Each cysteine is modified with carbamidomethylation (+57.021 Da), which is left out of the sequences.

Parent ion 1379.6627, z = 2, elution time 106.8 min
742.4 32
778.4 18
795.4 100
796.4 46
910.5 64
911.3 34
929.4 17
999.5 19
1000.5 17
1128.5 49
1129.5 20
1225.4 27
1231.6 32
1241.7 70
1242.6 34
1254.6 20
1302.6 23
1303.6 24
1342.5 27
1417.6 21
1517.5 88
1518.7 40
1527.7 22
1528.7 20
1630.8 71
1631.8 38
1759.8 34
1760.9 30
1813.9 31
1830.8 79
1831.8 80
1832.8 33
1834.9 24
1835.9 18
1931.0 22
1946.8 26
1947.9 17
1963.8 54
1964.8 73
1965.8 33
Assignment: AYHEQLSVAEITNACFEPANQMVK(+8), 0.90
Modifications: a heavy SILAC label on K24 | Elemental formula: C113[13C]6H184N30[15N]2O39S2 | Monoisotopic mass: 2757.2982 Da | Precursor mass error: +4.6 ppm | Matched intensity: 86% | Bonds covered: 10 of 23 | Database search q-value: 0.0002 | Neutral mass: 2757.311 Da
Fragment assignments: 795.4 y7, 1231.6 y10, 1302.6 y11, 1517.5 y13, 1630.8 y14, 1759.8 y15, 1830.8 y16, 742.4 b6, 999.5 b9, 1128.5 b10, 1241.7 b11, 1342.5 b12, 1527.7 b14, 1834.9 b16, 1963.8 b17, 778.4 y7-NH3, 910.5 b8-H2O, 1946.8 b17-NH3, 796.4 y7 iso1, 911.3 b8-H2O iso1, 1129.5 b10 iso1, 1242.6 b11 iso1, 1303.6 y11 iso1, 1518.7 y13 iso1, 1528.7 b14 iso1, 1631.8 y14 iso1, 1760.9 y15 iso1, 1831.8 y16 iso1, 1835.9 b16 iso1, 1947.9 b17-NH3 iso1, 1964.8 b17 iso1

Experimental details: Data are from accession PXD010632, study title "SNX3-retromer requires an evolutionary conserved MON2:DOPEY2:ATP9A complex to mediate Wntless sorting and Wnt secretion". The sample is from Homo sapiens. Sample conditions: strain: RPE-1; material: cell lysate; extract: GFP nanotrap immunoprecipitation; silac channels: GFP (light), GFP-SNX3 (medium), GFP-SNX12 (heavy). The protease used was trypsin. The instrument in this experiment was LTQ Orbitrap Velos; ions were fragmented by CID. The fragment scans are low resolution (about ±0.5 m/z).